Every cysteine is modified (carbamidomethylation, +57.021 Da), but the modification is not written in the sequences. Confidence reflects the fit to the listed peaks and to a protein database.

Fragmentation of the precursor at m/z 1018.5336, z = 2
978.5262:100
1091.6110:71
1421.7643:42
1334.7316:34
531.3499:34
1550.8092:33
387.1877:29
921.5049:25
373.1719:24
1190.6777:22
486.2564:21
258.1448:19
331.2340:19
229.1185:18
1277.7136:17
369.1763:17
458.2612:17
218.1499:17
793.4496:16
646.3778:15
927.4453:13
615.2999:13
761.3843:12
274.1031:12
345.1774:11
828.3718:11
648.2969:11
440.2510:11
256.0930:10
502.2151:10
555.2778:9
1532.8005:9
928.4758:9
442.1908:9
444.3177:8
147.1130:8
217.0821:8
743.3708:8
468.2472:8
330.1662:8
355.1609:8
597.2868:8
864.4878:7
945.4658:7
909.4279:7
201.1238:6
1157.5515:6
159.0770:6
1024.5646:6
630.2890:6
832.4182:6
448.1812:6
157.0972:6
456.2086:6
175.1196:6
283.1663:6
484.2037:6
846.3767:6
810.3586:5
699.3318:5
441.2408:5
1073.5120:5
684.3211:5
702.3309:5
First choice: LDTGVESGSVIGGAFDSLLAK (0.99)
Modifications: none; Error: +2.6 ppm; Backbone bonds with an ion: 19 of 20; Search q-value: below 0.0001; Source protein: biotin carboxylase (accC, Q0RRE8); Position in protein: 365-385; Species: Frankia alni; Order not fixed by the main ion series: L1-D2
Peaks accounted for: 147.1130: y(1), 218.1499: y(2), 331.2340: y(3), 444.3177: y(4), 531.3499: y(5), 646.3778: y(6), 793.4496: y(7), 864.4878: y(8), 921.5049: y(9), 978.5262: y(10), 1091.6110: y(11), 1190.6777: y(12), 1277.7136: y(13), 1334.7316: y(14), 1421.7643: y(15), 1550.8092: y(16), 229.1185: b(2), 330.1662: b(3), 387.1877: b(4), 486.2564: b(5), 615.2999: b(6), 702.3309: b(7), 846.3767: b(9), 1532.8005: y(16)-H2O, 369.1763: b(4)-H2O, 468.2472: b(5)-H2O, 597.2868: b(6)-H2O, 684.3211: b(7)-H2O, 828.3718: b(9)-H2O, 927.4453: b(10)-H2O, 201.1238: a(2), 458.2612: a(5), 157.0972: internal GV, 159.0770: internal TG, 217.0821: internal DT, 256.0930: internal DTG-H2O, 258.1448: internal TGV, 274.1031: internal DTG, 373.1719: internal DTGV

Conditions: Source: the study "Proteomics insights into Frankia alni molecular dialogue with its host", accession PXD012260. This sample is of Frankia alni ACN14a origin. Experimental condition: strain: ACN14a. Digestion enzyme: trypsin. Instrument of acquisition: Q Exactive.